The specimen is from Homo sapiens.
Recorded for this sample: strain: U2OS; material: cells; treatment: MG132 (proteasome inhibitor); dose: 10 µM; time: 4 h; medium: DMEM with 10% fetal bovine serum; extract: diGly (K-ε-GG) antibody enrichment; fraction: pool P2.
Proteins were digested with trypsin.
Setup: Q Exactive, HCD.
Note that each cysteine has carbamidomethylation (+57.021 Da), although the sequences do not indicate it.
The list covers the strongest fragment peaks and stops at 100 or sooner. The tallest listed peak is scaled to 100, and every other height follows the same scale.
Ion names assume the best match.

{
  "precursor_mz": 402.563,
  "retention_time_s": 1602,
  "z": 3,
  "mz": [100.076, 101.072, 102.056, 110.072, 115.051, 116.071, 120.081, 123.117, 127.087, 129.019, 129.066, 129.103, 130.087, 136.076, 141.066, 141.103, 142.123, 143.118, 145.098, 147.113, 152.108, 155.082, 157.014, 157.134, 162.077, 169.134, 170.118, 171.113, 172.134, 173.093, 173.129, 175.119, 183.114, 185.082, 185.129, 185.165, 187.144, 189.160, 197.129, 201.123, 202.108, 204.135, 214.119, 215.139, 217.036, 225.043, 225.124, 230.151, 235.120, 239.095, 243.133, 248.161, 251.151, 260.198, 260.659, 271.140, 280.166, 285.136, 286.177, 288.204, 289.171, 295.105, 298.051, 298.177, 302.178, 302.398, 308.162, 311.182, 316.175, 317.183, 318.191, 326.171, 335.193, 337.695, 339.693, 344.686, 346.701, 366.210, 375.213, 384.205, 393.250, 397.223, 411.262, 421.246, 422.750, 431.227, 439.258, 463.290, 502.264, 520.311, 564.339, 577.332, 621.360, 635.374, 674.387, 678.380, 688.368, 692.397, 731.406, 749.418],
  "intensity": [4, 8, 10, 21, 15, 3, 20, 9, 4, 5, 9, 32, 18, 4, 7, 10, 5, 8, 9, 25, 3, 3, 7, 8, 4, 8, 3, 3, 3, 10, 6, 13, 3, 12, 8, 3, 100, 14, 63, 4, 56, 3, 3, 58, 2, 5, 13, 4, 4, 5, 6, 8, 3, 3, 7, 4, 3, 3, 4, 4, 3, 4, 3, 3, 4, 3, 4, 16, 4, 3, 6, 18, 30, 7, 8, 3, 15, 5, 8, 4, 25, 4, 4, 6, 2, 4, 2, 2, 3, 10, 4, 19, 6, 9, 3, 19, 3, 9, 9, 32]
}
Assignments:
147.113  y1+
248.161  y2+
335.193  y3+
577.332  y4+
289.171  y4++
678.380  y5+
339.693  y5++
749.418  y6+
375.213  y6++
243.133  b2+
129.103  y1-H2O+
130.087  y1-NH3+
230.151  y2-H2O+
116.071  y2-NH3++
317.183  y3-H2O+
280.166  y4-H2O++
731.406  y6-H2O+
366.210  y6-H2O++
422.750  y7-H2O++
225.124  b2-H2O+
326.171  b3-H2O+
439.258  b4-H2O+
102.056  a1+
215.139  a2+
286.177  int(TIA)
431.227  int(TK[GG]S)
502.264  int(ATK[GG]S)
Proposed peptides:
  ELTIATK[GG]STK: almost certain
Chemical formula: C51H92N14O19 | Explained intensity: 34% | Cleavages seen: 7 of 9 | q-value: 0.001 | Source protein: Brefeldin A-inhibited guanine nucleotide-exchange protein 2 (ARFGEF2, Q9Y6D5) | Location: 834-843 | Protein's organism: Homo sapiens